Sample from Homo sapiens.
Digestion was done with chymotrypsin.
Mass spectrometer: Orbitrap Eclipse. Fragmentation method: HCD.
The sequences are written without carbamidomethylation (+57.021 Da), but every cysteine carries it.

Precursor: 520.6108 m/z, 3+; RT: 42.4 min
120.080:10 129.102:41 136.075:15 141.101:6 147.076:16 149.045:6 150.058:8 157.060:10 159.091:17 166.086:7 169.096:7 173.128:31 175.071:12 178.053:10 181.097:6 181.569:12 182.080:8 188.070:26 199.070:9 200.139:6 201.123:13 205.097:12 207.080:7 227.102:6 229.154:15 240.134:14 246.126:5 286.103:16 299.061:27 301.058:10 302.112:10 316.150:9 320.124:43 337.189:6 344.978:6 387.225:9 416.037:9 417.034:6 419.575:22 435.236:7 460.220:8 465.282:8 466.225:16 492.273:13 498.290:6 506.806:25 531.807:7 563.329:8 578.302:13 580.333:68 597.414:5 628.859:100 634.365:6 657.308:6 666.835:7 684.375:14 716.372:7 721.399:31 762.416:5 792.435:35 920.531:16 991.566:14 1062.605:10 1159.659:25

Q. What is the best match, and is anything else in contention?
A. SSEPPAAKASAVRAAF
Confidence in the match: high

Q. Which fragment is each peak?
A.
y1 166.086
y5 563.329
y6 634.365
y7 721.399
y8 792.435
y9 920.531
y10 991.566
y11 1062.605
y11 2+ 531.807
y12 1159.659
y12 2+ 580.333
y13 2+ 628.859
y13 3+ 419.575
b2 175.071
y14-H2O 2+ 684.375
b2-H2O 157.060
b3-H2O 286.103
a2 147.076
internal-PA-CO 141.101
internal-PA 169.096
internal-AK 200.139
internal-EP 227.102
internal-PAA 240.134
internal-PPAA 337.189
internal-PPAAK 465.282
immonium F 120.080